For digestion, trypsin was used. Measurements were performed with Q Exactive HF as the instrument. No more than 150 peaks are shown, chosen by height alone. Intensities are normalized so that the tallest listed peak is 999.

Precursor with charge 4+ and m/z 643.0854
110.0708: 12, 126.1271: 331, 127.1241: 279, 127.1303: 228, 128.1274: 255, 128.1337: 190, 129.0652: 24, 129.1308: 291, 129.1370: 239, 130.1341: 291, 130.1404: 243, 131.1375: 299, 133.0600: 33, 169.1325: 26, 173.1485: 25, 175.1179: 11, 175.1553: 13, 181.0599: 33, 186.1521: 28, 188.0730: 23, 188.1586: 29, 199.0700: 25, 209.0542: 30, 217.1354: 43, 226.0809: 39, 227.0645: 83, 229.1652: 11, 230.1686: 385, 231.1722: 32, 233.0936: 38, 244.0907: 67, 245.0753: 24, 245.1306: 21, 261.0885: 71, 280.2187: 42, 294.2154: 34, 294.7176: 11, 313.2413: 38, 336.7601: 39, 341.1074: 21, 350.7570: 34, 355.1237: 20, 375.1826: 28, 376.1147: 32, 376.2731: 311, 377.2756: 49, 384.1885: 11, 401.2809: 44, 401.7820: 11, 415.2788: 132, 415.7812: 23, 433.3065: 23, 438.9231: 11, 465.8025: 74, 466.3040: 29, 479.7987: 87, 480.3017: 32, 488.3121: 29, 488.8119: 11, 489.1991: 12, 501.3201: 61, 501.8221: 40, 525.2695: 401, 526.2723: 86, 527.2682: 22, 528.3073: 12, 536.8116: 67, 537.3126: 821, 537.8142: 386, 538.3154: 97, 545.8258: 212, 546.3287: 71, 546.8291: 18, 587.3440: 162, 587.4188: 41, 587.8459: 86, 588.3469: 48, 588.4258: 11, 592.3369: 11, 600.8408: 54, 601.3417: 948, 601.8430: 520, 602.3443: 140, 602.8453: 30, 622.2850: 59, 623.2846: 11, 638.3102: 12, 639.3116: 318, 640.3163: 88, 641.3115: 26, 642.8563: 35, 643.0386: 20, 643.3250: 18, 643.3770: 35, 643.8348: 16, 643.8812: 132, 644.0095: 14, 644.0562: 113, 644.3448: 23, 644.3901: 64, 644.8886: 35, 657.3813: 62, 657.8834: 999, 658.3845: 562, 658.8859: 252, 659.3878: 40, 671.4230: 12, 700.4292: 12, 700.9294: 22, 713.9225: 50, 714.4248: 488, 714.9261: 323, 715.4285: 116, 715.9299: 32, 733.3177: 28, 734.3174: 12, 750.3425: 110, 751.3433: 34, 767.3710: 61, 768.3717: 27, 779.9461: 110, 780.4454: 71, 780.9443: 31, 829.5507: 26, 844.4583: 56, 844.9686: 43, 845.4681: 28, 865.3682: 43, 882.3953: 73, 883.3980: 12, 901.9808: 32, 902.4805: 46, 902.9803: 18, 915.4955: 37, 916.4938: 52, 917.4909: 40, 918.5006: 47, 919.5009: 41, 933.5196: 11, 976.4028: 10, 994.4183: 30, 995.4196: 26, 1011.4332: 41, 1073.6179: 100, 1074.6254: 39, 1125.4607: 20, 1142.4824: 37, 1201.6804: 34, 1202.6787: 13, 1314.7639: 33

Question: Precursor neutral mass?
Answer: From (m/z − 1.00728) × 4 we get 2568.312 Da.

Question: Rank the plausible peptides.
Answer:
* (tmt)-K(tmt)LEEDQIIMEDQNC(mmts)K(tmt), 0.99

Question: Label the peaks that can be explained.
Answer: 376.2731 y1, 525.2695 y2, 639.3116 y3, 767.3710 y4, 384.1885 y4++, 882.3953 y5, 1011.4332 y6, 1142.4824 y7, 587.4188 b1, 294.2154 b1++, 350.7570 b2++, 829.5507 b3, 415.2788 b3++, 479.7987 b4++, 1073.6179 b5, 537.3126 b5++, 1201.6804 b6, 601.3417 b6++, 1314.7639 b7, 657.8834 b7++, 714.4248 b8++, 779.9461 b9++, 844.4583 b10++, 901.9808 b11++, 622.2850 y3-NH3, 750.3425 y4-NH3, 865.3682 y5-NH3, 994.4183 y6-NH3, 1125.4607 y7-NH3, 528.3073 b5-H2O++, 592.3369 b6-H2O++, 217.1354 internal IM-CO, 227.0645 internal ED-H2O, 233.0936 internal ME-CO, 244.0907 internal DQ, 245.0753 internal ED, 245.1306 internal IM, 261.0885 internal ME, 376.1147 internal MED, 489.1991 internal IMED, 230.1686 tag ion, 126.1271 reporter ion, 127.1241 reporter ion, 127.1303 reporter ion, 128.1274 reporter ion, 128.1337 reporter ion, 129.1308 reporter ion, 129.1370 reporter ion, 130.1341 reporter ion, 130.1404 reporter ion, 131.1375 reporter ion, 231.1722 tag ion M+1, 294.7176 b1++ M+1, 377.2756 y1 M+1, 415.7812 b3++ M+1, 480.3017 b4++ M+1, 526.2723 y2 M+1, 537.8142 b5++ M+1, 538.3154 b5++ M+2, 588.4258 b1 M+1, 601.8430 b6++ M+1, 602.3443 b6++ M+2, 602.8453 b6++ M+3, 623.2846 y3-NH3 M+1, 640.3163 y3 M+1, 658.3845 b7++ M+1, 658.8859 b7++ M+2, 659.3878 b7++ M+3, 714.9261 b8++ M+1, 715.4285 b8++ M+2, 715.9299 b8++ M+3, 751.3433 y4-NH3 M+1, 768.3717 y4 M+1, 780.4454 b9++ M+1, 780.9443 b9++ M+2, 883.3980 y5 M+1, 902.4805 b11++ M+1, 902.9803 b11++ M+2, 995.4196 y6-NH3 M+1, 1074.6254 b5 M+1, 1202.6787 b6 M+1

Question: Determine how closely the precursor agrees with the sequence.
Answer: Since the calculated m/z is 643.0874, the error works out to -3.2 ppm.

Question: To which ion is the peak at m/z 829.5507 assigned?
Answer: The peak at m/z 829.5507 is b3: the first 3 residues (KLE), charge 1+.

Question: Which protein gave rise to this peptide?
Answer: Myosin-9 (Myh9, Q8VDD5, Mus musculus), residues 975 to 989; number of other genes with the same peptide: 1.

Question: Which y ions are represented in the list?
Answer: y1, y2, y3, y4, y5, y6 and y7.